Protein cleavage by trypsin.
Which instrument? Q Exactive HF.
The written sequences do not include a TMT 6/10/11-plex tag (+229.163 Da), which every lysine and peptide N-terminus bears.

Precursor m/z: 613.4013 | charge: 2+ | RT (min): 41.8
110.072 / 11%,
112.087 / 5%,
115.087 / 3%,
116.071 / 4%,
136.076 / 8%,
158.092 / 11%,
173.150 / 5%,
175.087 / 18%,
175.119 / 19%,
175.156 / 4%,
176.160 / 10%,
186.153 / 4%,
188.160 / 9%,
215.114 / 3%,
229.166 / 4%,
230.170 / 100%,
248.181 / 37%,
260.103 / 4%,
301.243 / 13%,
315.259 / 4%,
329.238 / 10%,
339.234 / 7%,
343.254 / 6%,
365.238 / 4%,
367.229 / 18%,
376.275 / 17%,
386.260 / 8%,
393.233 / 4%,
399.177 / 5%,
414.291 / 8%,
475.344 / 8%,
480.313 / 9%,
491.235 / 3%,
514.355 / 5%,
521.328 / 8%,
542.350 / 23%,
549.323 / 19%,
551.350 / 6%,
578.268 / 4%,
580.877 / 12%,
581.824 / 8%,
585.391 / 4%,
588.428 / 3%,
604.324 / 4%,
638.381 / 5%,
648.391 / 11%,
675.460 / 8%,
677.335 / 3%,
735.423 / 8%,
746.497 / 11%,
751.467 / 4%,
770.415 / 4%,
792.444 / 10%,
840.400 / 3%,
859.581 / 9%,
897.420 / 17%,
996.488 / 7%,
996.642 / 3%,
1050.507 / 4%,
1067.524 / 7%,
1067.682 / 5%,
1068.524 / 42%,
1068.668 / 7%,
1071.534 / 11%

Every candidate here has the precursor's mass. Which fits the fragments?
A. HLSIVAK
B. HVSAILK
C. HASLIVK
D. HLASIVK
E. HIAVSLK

Candidate D. The counts of b and y ions that match are 5 for A, 3 for B, 7 for C, 11 for D and 7 for E.

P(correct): 99%
Marked peaks:
- 376.275: y1
- 475.344: y2
- 588.428: y3
- 675.460: y4
- 746.497: y5
- 859.581: y6
- 367.229: b1
- 480.313: b2
- 551.350: b3
- 638.381: b4
- 751.467: b5
- 365.238: y5-NH3^2+
- 339.234: a1
- 110.072: imm. H
- 230.170: intact tag